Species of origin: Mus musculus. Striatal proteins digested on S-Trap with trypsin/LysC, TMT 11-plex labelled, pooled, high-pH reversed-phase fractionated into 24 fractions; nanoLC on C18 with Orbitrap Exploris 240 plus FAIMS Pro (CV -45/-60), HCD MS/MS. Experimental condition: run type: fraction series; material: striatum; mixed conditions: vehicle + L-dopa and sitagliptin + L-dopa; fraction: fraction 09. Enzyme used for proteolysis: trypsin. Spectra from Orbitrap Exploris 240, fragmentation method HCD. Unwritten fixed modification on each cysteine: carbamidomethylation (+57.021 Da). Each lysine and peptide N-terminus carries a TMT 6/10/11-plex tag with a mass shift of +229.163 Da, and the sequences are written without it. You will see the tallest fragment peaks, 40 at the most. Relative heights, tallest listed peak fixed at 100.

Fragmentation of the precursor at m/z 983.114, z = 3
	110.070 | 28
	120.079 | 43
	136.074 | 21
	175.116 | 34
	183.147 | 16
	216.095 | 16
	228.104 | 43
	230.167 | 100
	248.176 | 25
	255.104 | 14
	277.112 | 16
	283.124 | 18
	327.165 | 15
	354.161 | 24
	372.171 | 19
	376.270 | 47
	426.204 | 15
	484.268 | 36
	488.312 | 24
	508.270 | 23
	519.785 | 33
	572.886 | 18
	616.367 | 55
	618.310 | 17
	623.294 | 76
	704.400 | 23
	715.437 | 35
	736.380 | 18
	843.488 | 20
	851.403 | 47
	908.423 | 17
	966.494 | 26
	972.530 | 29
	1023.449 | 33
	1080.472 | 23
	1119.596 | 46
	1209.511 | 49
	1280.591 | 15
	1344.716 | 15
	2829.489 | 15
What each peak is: 175.116 is y1, 488.312 is y4, 616.367 is y5, 715.437 is y6, 843.488 is y7, 972.530 is y8, 1119.596 is y9, 508.270 is b2, 623.294 is b3, 736.380 is b4, 851.403 is b5, 908.423 is b6, 1023.449 is b7, 1080.472 is b8, 1209.511 is b9, 216.095 is int. QS, 277.112 is int. EF, 120.079 is immonium F, 230.167 is tag ion
First choice: MFDLN[Deamidated]GDGEVDM[Oxidation]EEFEQVQSIIR, firm
Elemental formula: C123[13C]4H196N29[15N]O46S2
Calculated monoisotopic mass: 2946.3466 Da
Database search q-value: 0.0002
Protein match: Calcium uptake protein 1, mitochondrial (Micu1, Q8VCX5)
Protein positions: 231-253
Organism: Mus musculus
Measured neutral mass: 2946.320 Da
Residues the ladder does not order: M1-F2, V10-E14, S20-I22